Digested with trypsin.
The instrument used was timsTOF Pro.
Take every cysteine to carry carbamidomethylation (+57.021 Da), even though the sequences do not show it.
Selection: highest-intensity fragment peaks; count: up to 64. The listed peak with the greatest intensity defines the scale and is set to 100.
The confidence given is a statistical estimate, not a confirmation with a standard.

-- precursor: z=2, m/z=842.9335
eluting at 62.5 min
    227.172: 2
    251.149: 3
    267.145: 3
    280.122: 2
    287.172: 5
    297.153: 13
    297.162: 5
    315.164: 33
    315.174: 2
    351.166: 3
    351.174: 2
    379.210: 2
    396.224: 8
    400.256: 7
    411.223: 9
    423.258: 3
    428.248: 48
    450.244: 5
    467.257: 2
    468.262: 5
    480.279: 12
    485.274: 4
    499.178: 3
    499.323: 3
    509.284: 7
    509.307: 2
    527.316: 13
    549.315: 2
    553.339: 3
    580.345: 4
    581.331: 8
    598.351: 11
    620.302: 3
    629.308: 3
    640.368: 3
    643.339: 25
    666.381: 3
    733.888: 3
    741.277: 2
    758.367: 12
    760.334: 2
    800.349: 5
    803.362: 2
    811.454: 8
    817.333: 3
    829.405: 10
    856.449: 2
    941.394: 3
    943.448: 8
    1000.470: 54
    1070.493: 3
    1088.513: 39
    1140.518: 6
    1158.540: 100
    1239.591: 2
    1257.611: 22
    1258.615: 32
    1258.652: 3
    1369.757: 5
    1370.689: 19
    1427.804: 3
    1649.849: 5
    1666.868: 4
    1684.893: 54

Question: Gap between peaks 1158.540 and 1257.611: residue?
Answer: Spacing 99.071 -> valine (V), residue mass 99.068.

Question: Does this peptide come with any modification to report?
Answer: Negative.

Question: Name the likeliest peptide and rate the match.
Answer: NSLLVASGNADYGYLK [99%]

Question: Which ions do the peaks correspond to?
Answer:
a(3): 287.17
b(3)-H2O: 297.15
b(3): 315.16
a(4): 400.26
b(4)-NH3: 411.22
y(3): 423.26
b(4): 428.25
y(4): 480.28
int DYGY: 499.18
a(5): 499.32
b(5)-H2O: 509.31
b(5): 527.32
b(6)-H2O: 580.35
b(6)-NH3: 581.33
b(6): 598.35
y(12)-H2O^2: 620.30
y(12)^2: 629.31
y(5): 643.34
y(6): 758.37
y(7): 829.41
b(9): 856.45
y(8): 943.45
y(9): 1000.47
y(11)-H2O: 1140.52
y(11): 1158.54
y(12)-H2O: 1239.59
y(12): 1257.61
y(12) M+1: 1258.62
y(13): 1370.69

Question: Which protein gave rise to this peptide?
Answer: Vitellogenin domain-containing protein (LOC110529382, A0A8C7PBK7, Oncorhynchus mykiss), residues 2828 to 2843 (shared; other genes: 1).

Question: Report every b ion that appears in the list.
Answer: b3, b4, b5, b6 and b9.

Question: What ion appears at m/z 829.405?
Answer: The m/z 829.405 peak is y(7), meaning the last 7 residues (ADYGYLK), charge 1+.

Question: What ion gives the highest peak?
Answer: m/z 1158.540 represents y(11), namely the last 11 residues (ASGNADYGYLK), charge 1+.